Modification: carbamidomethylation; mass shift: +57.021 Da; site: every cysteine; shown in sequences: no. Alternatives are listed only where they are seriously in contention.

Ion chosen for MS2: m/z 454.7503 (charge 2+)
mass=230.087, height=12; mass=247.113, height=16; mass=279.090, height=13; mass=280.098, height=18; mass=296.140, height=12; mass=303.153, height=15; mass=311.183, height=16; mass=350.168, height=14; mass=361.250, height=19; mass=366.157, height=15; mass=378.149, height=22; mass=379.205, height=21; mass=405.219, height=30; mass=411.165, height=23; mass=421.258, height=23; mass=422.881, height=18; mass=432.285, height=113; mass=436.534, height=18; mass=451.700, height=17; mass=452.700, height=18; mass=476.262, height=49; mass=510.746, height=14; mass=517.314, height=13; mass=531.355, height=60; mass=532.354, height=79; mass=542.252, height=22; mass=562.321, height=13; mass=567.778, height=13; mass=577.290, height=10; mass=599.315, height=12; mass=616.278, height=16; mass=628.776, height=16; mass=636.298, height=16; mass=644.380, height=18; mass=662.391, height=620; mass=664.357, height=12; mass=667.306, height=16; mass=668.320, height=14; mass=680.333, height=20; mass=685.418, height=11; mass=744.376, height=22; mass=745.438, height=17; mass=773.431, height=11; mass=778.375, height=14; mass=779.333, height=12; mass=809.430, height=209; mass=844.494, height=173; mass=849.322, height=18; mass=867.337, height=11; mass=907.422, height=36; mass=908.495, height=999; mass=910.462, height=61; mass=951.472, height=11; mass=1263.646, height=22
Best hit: VM(+15.99)MVAK(+86.04)K [0.85]
PTMs: oxidation on M2 and hydroxyisobutyrylation on K6 | Elemental formula: C39H73N9O11S2 | Calculated mass: 907.4871 Da | Error: -1.2 ppm | Share of listed intensity explained: 68% | Cleavages seen: 5 of 6 | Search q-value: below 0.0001 | Protein match: Protein disulfide-isomerase A3 (Pdia3, P27773) | Residues: 283-289 | Organism: Mus musculus | Order not fixed by the main ion series: K6-K7
Peak assignments: y2 361.250; y3 432.285; y4 531.355; y5 662.391; y6 809.430; y6++ 405.219; b2 247.113; b3 378.149; b6-H2O 744.376; parent 908.495

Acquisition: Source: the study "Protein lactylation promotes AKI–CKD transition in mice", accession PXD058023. The sample comes from Mus musculus. Experimental condition: material: kidney. Protein cleavage by trypsin. Spectra were acquired on timsTOF Pro. Note that fragments of known charge are reported as if singly charged.